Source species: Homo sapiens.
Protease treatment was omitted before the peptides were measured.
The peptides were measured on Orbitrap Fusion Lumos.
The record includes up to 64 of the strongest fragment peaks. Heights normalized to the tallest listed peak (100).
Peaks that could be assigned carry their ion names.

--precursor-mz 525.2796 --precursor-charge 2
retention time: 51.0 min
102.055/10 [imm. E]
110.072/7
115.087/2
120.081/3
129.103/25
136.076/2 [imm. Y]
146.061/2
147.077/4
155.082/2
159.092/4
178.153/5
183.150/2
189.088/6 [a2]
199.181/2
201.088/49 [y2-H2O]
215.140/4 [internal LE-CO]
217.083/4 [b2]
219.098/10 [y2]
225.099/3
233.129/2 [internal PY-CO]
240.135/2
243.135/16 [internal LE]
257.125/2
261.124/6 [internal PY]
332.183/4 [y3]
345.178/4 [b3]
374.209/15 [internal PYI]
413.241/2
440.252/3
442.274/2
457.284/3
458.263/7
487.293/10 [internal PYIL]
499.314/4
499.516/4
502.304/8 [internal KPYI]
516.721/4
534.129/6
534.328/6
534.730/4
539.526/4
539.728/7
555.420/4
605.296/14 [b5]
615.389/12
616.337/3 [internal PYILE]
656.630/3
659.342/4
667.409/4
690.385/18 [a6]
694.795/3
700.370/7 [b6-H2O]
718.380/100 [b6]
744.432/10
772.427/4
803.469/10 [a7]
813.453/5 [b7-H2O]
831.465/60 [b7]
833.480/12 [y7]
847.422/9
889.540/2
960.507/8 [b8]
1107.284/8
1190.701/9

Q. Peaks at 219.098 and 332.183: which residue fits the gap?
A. The residue mass of leucine or isoleucine (L/I) is 113.084, which matches the gap of 113.085.

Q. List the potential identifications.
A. SEKPYILEA
Conf.: confident, 99%

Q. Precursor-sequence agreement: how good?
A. Compared with the calculated m/z (525.2793), the error amounts to +0.5 ppm.